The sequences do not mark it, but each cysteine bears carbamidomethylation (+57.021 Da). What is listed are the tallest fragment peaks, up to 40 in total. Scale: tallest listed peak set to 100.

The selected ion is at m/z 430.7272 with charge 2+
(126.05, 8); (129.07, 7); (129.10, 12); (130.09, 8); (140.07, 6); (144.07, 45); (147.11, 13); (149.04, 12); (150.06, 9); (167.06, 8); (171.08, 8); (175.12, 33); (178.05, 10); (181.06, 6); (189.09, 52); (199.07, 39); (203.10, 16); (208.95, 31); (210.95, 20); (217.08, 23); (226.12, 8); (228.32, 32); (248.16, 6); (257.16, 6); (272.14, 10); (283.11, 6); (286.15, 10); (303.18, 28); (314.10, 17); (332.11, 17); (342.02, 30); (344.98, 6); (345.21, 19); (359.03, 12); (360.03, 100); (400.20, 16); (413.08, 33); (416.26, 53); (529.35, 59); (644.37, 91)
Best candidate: DTDLIQR
Confidence in the match: secure, 99%
Mods: none
Chemical formula: C35H61N11O14
Calculated mass: 859.4399 Da
Mass error: -0.1 ppm
Share of listed intensity explained: 46%
Bonds covered: 5 of 6
Organism: Kingella kingae
Fragment matches:
175.12: y1
189.09: a2
199.07: b2-H2O
217.08: b2
286.15: y2-NH3
303.18: y2
314.10: b3-H2O
332.11: b3
416.26: y3
529.35: y4
644.37: y5

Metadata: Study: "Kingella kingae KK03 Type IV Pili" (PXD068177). The specimen is from Kingella kingae PYKK081. Pili sheared from plate-grown bacteria, ultracentrifuged and ammonium sulfate precipitated; PreOmics iST in-solution LysC/trypsin digestion; nano UPLC on Orbitrap Exploris 480, data-dependent acquisition; MaxQuant search. Digestion was done with trypsin. The mass spectrometer was Orbitrap Exploris 480.